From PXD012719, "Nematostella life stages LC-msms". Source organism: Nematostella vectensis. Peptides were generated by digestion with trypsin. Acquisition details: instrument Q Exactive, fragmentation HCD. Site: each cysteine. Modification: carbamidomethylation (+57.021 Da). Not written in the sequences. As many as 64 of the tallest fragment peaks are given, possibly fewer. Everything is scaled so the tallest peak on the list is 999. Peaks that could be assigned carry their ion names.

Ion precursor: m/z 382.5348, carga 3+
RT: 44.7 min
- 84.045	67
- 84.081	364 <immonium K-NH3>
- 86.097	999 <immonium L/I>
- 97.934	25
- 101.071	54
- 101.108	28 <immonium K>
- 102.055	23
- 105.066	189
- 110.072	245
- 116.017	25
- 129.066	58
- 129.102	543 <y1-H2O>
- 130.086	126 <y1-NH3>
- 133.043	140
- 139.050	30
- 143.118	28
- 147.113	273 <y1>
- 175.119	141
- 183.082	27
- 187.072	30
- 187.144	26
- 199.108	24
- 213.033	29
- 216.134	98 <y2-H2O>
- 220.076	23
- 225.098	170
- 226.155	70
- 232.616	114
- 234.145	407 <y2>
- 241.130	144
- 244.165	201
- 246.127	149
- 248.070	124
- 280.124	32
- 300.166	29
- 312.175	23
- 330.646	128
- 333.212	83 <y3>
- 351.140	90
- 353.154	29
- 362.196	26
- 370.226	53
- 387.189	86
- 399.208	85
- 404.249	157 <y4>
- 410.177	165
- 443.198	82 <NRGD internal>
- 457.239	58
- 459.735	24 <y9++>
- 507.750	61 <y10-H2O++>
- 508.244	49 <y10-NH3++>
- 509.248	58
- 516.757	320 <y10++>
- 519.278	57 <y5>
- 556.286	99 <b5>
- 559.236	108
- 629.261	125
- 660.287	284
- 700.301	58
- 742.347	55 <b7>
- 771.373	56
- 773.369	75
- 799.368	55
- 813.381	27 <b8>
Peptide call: LNRGDADAVSK - confident
Modified residues: none
Formula: C46H80N16O18
Calculated monoisotopic mass: 1144.5836 Da
Share of listed intensity explained: 50%
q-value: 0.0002
Protein match: protein-ribulosamine 3-kinase (NEMVEDRAFT_v1g166358, A7S4K9)
Location: 128-138
Neutral mass: 1144.583 Da
Order taken from the database: R3-D5